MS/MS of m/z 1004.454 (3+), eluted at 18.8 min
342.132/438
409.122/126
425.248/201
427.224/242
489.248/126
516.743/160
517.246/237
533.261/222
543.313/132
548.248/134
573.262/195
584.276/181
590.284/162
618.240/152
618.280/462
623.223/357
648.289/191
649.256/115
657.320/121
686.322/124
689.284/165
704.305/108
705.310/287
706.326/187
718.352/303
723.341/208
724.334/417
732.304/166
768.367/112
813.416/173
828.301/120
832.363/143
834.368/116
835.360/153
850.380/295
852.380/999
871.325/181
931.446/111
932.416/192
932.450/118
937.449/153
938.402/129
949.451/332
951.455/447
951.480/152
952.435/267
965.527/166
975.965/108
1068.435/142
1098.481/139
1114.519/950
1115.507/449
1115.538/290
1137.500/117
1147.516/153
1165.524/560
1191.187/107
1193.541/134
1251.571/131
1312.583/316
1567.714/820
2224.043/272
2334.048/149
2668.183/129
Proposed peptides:
1) QVTLTC(+57.02)M(+15.99)VTDFMPEDIYVEW(+3.99)TNNGK, 40%
Neutral mass: 3010.340 Da
Peak identities:
ion	m/z
y7	852.38
y9	1114.52
b10	1165.52
int PEDIY	618.28
y8	951.46
int PED	342.13
b8	949.45
b11	1312.58
b7	850.38
y5	533.26
y6	723.34
b4-NH3	425.25
b8-NH3	932.42
y6-NH3	706.33
y7-NH3	835.36
b10-H2O	1147.52
b7-H2O	832.36
b5	543.31
int TC(+57.02)M(+15.99)	409.12
b6-NH3	686.32
b8-H2O+i	932.45
y7-H2O	834.37
b8-H2O	931.45

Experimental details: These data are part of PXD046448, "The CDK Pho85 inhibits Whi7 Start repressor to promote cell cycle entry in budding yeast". The sample was sourced from Saccharomyces cerevisiae. The proteins underwent trypsin digestion.